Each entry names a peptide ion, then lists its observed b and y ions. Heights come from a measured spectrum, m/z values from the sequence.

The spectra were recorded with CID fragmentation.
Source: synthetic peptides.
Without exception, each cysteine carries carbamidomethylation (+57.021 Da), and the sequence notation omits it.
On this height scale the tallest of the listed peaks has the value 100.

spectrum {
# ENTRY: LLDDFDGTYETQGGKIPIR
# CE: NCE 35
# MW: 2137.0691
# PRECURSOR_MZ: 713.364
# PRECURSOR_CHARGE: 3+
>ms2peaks
227.175 = 4 "b2";
288.203 = 2 "y2";
342.202 = 3 "b3";
342.232 = 3 "y6++";
385.256 = 6 "y3";
457.229 = 6 "b4";
485.296 = 5 "y9++";
498.340 = 10 "y4";
604.298 = 4 "b5";
626.435 = 6 "y5";
631.349 = 11 "y11++";
681.872 = 14 "y12++";
683.456 = 4 "y6";
719.325 = 1 "b6";
740.478 = 3 "y7";
767.897 = 17 "y14++";
776.346 = 5 "b7";
820.876 = 2 "b15++";
841.431 = 15 "y15++";
868.536 = 5 "y8";
877.394 = 2 "b8";
877.418 = 2 "b16++";
898.944 = 16 "y16++";
956.458 = 100 "y17++";
969.584 = 3 "y9";
982.486 = 8 "b18++";
1013.000 = 3 "y18++";
1040.457 = 2 "b9";
1098.627 = 1 "y10";
1169.500 = 1 "b10";
1261.690 = 1 "y11";
1270.547 = 1 "b11";
1398.606 = 1 "b12"
}

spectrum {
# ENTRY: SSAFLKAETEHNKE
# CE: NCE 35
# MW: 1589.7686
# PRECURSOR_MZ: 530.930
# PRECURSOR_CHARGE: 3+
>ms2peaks
175.071 = 4 "b2";
246.108 = 2 "b3";
264.132 = 4 "y4++";
276.155 = 2 "y2";
328.654 = 1 "y5++";
353.200 = 1 "b7++";
379.177 = 8 "y6++";
390.198 = 5 "y3";
393.177 = 3 "b4";
443.699 = 5 "y7++";
468.245 = 2 "b9++";
479.217 = 6 "y8++";
506.261 = 5 "b5";
543.265 = 11 "y9++";
599.807 = 21 "y10++";
601.296 = 5 "b11++";
634.356 = 1 "b6";
656.300 = 6 "y5";
658.318 = 7 "b12++";
673.341 = 58 "y11++";
705.393 = 3 "b7";
708.859 = 100 "y12++";
722.365 = 58 "b13++";
752.376 = 13 "y13++";
757.348 = 5 "y6";
834.436 = 4 "b8";
886.390 = 1 "y7";
935.483 = 1 "b9";
957.427 = 4 "y8";
1064.526 = 1 "b10";
1085.522 = 1 "y9";
1198.606 = 1 "y10";
1201.585 = 1 "b11";
1315.628 = 1 "b12"
}

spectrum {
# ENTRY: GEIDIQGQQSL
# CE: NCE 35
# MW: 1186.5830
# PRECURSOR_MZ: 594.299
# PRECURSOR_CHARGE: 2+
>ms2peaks
187.071 = 2 "b2";
219.134 = 7 "y2";
300.155 = 7 "b3";
347.193 = 10 "y3";
415.182 = 13 "b4";
475.251 = 4 "y4";
528.266 = 100 "b5";
532.273 = 63 "y5";
656.325 = 52 "b6";
660.331 = 58 "y6";
713.346 = 4 "b7";
773.415 = 13 "y7";
841.405 = 10 "b8";
888.442 = 13 "y8";
969.464 = 11 "b9";
1001.526 = 1 "y9";
1056.496 = 7 "b10";
1130.569 = 1 "y10"
}

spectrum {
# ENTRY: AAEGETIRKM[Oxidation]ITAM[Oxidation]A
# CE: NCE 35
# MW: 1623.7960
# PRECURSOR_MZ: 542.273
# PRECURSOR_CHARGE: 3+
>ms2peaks
237.090 = 2 "y2";
272.124 = 3 "b3";
308.127 = 1 "y3";
329.146 = 1 "b4";
399.198 = 1 "y7++";
409.175 = 1 "y4";
414.714 = 1 "b8++";
458.188 = 1 "b5";
477.249 = 2 "y8++";
478.762 = 1 "b9++";
533.791 = 1 "y9++";
552.279 = 1 "b10++";
559.236 = 1 "b6";
584.315 = 4 "y10++";
608.821 = 4 "b11++";
648.836 = 6 "y11++";
659.345 = 4 "b12++";
669.295 = 1 "y6";
672.320 = 1 "b7";
677.347 = 36 "y12++";
694.864 = 15 "b13++";
741.868 = 100 "y13++";
768.381 = 48 "b14++";
777.387 = 16 "y14++";
797.390 = 1 "y7";
828.421 = 1 "b8";
953.491 = 1 "y8";
956.516 = 1 "b9";
1216.635 = 1 "b11"
}

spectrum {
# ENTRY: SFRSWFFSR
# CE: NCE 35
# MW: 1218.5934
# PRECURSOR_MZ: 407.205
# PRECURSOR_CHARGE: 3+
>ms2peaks
175.119 = 31 "y1";
196.108 = 1 "b3++";
205.113 = 29 "y3++";
235.108 = 19 "b2";
239.624 = 1 "b4++";
262.151 = 60 "y2";
278.648 = 58 "y4++";
332.664 = 100 "b5++";
371.687 = 4 "y5++";
391.209 = 39 "b3";
409.219 = 1 "y3";
478.241 = 6 "b4";
479.732 = 27 "b7++";
493.254 = 61 "y7++";
523.248 = 2 "b8++";
556.288 = 84 "y4";
566.788 = 17 "y8++";
664.320 = 55 "b5";
742.367 = 1 "y5";
811.389 = 19 "b6";
829.399 = 1 "y6"
}

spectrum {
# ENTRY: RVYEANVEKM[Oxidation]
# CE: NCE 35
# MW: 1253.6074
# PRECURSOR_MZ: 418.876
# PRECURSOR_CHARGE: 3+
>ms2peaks
166.053 = 36 "y1";
210.124 = 1 "b3++";
212.099 = 2 "y3++";
256.177 = 10 "b2";
261.633 = 52 "y4++";
274.645 = 16 "b4++";
294.148 = 52 "y2";
310.164 = 75 "b5++";
318.655 = 86 "y5++";
354.173 = 19 "y6++";
367.185 = 83 "b6++";
416.719 = 1 "b7++";
419.240 = 3 "b3";
423.191 = 36 "y3";
481.241 = 16 "b8++";
500.226 = 1 "y8++";
522.259 = 100 "y4";
545.288 = 17 "b9++";
548.283 = 95 "b4";
619.320 = 82 "b5";
636.302 = 39 "y5";
707.339 = 2 "y6";
733.363 = 96 "b6";
832.431 = 1 "b7";
961.474 = 2 "b8"
}

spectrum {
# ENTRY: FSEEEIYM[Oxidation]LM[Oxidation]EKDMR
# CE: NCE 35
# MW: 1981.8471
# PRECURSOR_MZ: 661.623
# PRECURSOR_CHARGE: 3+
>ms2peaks
211.097 = 1 "y3++";
235.108 = 9 "b2";
275.144 = 2 "y4++";
306.159 = 20 "y2";
339.666 = 2 "y5++";
364.150 = 3 "b3";
413.183 = 4 "y6++";
421.186 = 3 "y3";
469.725 = 4 "y7++";
493.193 = 6 "b4";
543.243 = 10 "y8++";
549.281 = 6 "y4";
622.235 = 5 "b5";
624.775 = 29 "y9++";
678.324 = 2 "y5";
681.317 = 28 "y10++";
735.320 = 6 "b6";
745.838 = 39 "y11++";
810.359 = 48 "y12++";
825.359 = 2 "y6";
839.355 = 28 "b13++";
874.881 = 100 "y13++";
898.383 = 2 "b7";
918.397 = 52 "y14++";
938.443 = 2 "y7";
1045.418 = 3 "b8";
1085.479 = 1 "y8";
1158.502 = 2 "b9";
1248.542 = 1 "y9";
1305.538 = 1 "b10";
1361.626 = 1 "y10";
1434.580 = 1 "b11"
}

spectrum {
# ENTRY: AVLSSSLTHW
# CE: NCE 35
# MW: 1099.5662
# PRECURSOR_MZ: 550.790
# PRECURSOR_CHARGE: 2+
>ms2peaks
171.113 = 21 "b2";
205.097 = 27 "y1";
284.197 = 25 "b3";
322.164 = 1 "y5++";
342.156 = 18 "y2";
365.680 = 1 "y6++";
371.229 = 25 "b4";
409.196 = 2 "y7++";
443.204 = 26 "y3";
448.745 = 10 "b9++";
458.261 = 11 "b5";
465.738 = 94 "y8++";
515.272 = 5 "y9++";
545.293 = 1 "b6";
556.288 = 6 "y4";
643.320 = 41 "y5";
658.377 = 8 "b7";
730.352 = 60 "y6";
759.425 = 7 "b8";
817.384 = 87 "y7";
896.484 = 49 "b9";
930.468 = 100 "y8";
1029.536 = 1 "y9"
}

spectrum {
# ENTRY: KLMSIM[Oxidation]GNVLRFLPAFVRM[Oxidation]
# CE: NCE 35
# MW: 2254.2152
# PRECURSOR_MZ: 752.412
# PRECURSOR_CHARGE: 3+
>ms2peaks
211.115 = 1 "y3++";
242.186 = 3 "b2";
287.175 = 1 "b5++";
320.168 = 1 "y5++";
322.154 = 1 "y2";
368.694 = 4 "y6++";
373.227 = 6 "b3";
389.204 = 2 "b7++";
421.223 = 2 "y3";
425.236 = 3 "y7++";
446.225 = 1 "b8++";
460.259 = 6 "b4";
552.301 = 3 "b10++";
568.291 = 7 "y4";
573.343 = 9 "b5";
576.821 = 5 "y9++";
630.352 = 10 "b11++";
633.363 = 8 "y10++";
639.328 = 18 "y5";
703.886 = 29 "b12++";
720.378 = 36 "b6";
736.381 = 73 "y6";
760.428 = 21 "b13++";
768.429 = 17 "y13++";
777.400 = 7 "b7";
808.954 = 4 "b14++";
841.947 = 32 "y14++";
844.473 = 5 "b15++";
849.465 = 5 "y7";
891.443 = 2 "b8";
898.489 = 20 "y15++";
942.005 = 52 "y16++";
967.541 = 5 "b17++";
990.511 = 8 "b9";
996.534 = 11 "y8";
1007.525 = 100 "y17++";
1045.592 = 47 "b18++";
1064.067 = 72 "y18++";
1103.595 = 1 "b10";
1152.635 = 1 "y9";
1259.696 = 1 "b11";
1265.719 = 1 "y10";
1406.765 = 1 "b12";
1519.849 = 1 "b13"
}

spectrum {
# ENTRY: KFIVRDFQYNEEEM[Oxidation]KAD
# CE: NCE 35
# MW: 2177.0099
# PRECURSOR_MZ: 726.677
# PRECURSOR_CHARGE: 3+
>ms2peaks
205.082 = 1 "y2";
276.171 = 3 "b2";
305.131 = 1 "y5++";
322.716 = 1 "b5++";
333.177 = 3 "y3";
380.229 = 3 "b6++";
389.255 = 1 "b3";
434.174 = 1 "y7++";
453.763 = 1 "b7++";
480.212 = 4 "y4";
488.323 = 1 "b4";
491.195 = 1 "y8++";
517.793 = 3 "b8++";
572.727 = 2 "y9++";
599.324 = 5 "b9++";
609.255 = 3 "y5";
644.424 = 1 "b5";
656.346 = 5 "b10++";
710.290 = 3 "y11++";
720.867 = 1 "b11++";
738.297 = 4 "y6";
759.451 = 5 "b6";
767.804 = 1 "y12++";
785.388 = 11 "b12++";
845.854 = 4 "y13++";
849.910 = 19 "b13++";
867.340 = 4 "y7";
895.388 = 11 "y14++";
906.520 = 5 "b7";
923.427 = 26 "b14++";
951.931 = 34 "y15++";
981.383 = 5 "y8";
987.475 = 14 "b15++";
1022.993 = 2 "b16++";
1025.465 = 100 "y16++";
1034.578 = 3 "b8";
1144.446 = 4 "y9";
1197.641 = 2 "b9";
1272.505 = 1 "y10";
1311.684 = 1 "b10";
1419.573 = 2 "y11";
1440.727 = 1 "b11";
1534.600 = 1 "y12";
1569.770 = 1 "b12";
1690.701 = 1 "y13";
1698.812 = 1 "b13";
1845.848 = 1 "b14"
}

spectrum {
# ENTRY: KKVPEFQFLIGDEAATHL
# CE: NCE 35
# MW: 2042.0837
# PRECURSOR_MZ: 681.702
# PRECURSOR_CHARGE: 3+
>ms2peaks
221.126 = 1 "y4++";
227.163 = 3 "b4++";
257.197 = 1 "b2";
269.161 = 3 "y2";
291.684 = 1 "b5++";
321.166 = 1 "y6++";
356.266 = 9 "b3";
365.218 = 1 "b6++";
370.208 = 4 "y3";
378.680 = 1 "y7++";
407.190 = 1 "y8++";
429.248 = 2 "b7++";
441.246 = 8 "y4";
453.318 = 1 "b4";
463.733 = 5 "y9++";
502.782 = 10 "b8++";
512.283 = 9 "y5";
520.275 = 4 "y10++";
559.324 = 49 "b9++";
582.361 = 3 "b5";
593.809 = 4 "y11++";
615.866 = 100 "b10++";
641.325 = 9 "y6";
644.377 = 16 "b11++";
657.838 = 1 "y12++";
701.890 = 11 "b12++";
729.429 = 4 "b6";
731.372 = 1 "y13++";
756.352 = 16 "y7";
766.411 = 11 "b13++";
801.930 = 15 "b14++";
813.374 = 87 "y8";
837.448 = 7 "b15++";
844.420 = 17 "y15++";
857.488 = 6 "b7";
887.972 = 9 "b16++";
893.954 = 3 "y16++";
926.458 = 39 "y9";
956.502 = 15 "b17++";
958.002 = 7 "y17++";
1004.556 = 4 "b8";
1039.542 = 7 "y10";
1117.641 = 5 "b9";
1186.610 = 3 "y11";
1230.724 = 1 "b10";
1287.746 = 1 "b11";
1314.669 = 1 "y12";
1402.773 = 1 "b12";
1461.737 = 1 "y13"
}